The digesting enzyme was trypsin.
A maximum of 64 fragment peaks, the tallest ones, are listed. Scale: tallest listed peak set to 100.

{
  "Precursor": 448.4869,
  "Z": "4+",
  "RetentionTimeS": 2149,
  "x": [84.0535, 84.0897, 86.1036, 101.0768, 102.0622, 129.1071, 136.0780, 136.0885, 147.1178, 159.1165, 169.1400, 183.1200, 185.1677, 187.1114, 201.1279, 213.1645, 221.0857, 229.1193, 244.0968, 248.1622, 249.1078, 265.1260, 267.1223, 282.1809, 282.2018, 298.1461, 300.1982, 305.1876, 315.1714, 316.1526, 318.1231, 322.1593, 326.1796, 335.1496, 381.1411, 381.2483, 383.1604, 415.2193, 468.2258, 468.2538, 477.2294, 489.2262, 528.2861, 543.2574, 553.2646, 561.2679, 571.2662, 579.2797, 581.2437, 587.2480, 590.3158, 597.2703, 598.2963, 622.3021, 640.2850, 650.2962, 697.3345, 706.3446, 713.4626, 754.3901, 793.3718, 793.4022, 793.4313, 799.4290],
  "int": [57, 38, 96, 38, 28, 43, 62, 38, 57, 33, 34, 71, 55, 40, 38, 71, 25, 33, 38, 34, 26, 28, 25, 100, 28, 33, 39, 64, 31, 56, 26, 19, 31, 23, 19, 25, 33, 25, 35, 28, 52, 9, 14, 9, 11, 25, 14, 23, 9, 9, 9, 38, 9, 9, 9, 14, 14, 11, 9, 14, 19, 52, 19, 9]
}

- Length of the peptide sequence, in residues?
  Its length is 17 residues.

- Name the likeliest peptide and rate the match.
  VISVEVGDAQPVEYGTK
Confidence: 0.99

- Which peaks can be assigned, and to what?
  y1 147.1178
y2 248.1622
y3 305.1876
y4 468.2538
y5 597.2703
y7 793.4022
b2 213.1645
b3 300.1982
b5 528.2861
b8 799.4290
y1-H2O 129.1071
y5-H2O 579.2797
b3-H2O 282.1809
b4-H2O 381.2483
a2 185.1677
int GDA 244.0968
int SVE-H2O 298.1461
int SVE 316.1526
int PVE 326.1796
int SVEV 415.2193
immonium Y 136.0780

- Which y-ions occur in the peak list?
  y1, y2, y3, y4, y5 and y7.

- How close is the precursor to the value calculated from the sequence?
  m/z (calc) = 448.4847; error = +4.8 ppm.

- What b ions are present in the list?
  b2, b3, b5 and b8.